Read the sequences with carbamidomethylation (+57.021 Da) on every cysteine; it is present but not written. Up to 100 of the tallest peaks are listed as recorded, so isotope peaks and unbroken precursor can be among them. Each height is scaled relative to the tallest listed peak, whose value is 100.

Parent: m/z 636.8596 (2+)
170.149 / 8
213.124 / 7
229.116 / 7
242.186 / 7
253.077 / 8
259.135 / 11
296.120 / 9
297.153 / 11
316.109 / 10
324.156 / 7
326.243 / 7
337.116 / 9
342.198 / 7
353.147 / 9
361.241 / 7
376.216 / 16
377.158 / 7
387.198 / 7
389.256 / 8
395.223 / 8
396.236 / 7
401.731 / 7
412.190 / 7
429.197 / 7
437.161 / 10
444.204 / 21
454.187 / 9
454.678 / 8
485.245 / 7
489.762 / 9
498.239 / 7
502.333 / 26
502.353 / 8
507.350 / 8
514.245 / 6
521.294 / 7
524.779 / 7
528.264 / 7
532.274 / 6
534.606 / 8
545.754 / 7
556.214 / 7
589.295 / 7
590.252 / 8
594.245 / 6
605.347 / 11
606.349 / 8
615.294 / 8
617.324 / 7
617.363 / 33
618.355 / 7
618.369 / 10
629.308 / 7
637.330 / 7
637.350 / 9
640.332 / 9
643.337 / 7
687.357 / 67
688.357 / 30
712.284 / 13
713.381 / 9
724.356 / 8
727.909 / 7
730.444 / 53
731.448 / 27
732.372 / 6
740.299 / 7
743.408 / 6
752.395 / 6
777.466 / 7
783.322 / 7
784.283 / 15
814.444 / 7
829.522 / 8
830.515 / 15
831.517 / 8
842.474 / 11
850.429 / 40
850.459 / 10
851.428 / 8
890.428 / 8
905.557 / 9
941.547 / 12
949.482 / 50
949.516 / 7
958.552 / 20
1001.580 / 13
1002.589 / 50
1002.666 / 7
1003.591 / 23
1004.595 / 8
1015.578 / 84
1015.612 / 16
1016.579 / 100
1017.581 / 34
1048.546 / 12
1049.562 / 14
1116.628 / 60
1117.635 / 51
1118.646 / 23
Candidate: none found

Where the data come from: Biological source: Homo sapiens. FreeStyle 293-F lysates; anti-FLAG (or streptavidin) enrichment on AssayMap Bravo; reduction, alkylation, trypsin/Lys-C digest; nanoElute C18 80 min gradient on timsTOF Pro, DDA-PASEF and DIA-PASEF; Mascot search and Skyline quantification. Sample conditions: strain: FreeStyle 293-F; material: cells; treatment: vehicle (DMSO); time: 10 min. Proteins were cut into peptides with trypsin.